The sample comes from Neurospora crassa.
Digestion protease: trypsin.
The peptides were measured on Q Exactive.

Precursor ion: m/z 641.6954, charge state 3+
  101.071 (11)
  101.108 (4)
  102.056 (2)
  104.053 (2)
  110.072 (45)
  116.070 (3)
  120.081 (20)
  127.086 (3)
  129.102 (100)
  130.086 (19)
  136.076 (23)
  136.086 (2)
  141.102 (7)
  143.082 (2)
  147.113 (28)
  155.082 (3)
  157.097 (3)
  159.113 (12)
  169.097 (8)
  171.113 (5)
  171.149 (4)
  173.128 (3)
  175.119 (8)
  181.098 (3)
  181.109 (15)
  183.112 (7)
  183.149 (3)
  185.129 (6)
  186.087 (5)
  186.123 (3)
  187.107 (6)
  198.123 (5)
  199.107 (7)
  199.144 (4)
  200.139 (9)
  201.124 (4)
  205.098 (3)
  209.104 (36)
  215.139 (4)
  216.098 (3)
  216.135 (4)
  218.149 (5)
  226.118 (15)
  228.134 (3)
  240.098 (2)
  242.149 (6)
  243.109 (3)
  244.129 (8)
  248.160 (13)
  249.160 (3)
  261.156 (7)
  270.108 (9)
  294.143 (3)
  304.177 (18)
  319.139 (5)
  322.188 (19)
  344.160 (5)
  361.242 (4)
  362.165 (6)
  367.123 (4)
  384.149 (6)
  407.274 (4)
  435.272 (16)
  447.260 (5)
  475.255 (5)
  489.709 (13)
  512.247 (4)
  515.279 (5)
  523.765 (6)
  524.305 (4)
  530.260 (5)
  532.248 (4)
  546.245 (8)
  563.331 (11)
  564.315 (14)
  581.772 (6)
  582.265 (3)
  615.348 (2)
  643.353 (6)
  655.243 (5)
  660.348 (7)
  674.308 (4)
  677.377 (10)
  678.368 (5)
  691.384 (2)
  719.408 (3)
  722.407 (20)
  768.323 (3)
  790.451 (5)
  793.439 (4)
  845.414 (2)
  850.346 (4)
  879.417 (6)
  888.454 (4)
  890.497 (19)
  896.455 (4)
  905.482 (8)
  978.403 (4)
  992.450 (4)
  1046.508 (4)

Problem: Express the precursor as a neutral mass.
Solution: Evaluating 3 × (m/z − 1.00728) gives 1922.064 Da.

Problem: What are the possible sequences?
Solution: HALIQNLDKPAPTYLTK, 99%

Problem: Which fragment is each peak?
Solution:
* 129.102 = y1-H2O
* 110.072 = imm H
* 209.104 = b2
* 147.113 = y1
* 136.076 = imm Y
* 722.407 = y6
* 890.497 = y8
* 130.086 = y1-NH3
* 322.188 = b3
* 304.177 = b3-H2O
* 435.272 = b4
* 181.109 = a2
* 248.160 = y2
* 563.331 = b5
* 101.071 = imm Q
* 677.377 = b6
* 905.482 = b8
* 660.348 = b6-NH3
* 530.260 = internal PAPTY
* 475.255 = internal PTYL
* 790.451 = b7
* 524.305 = y4
* 793.439 = y7
* 101.108 = imm K
* 888.454 = b8-NH3
* 407.274 = a4
* 361.242 = y3
* 116.070 = y2-NH3++
* 691.384 = b13-H2O++
* 615.348 = y11-NH3++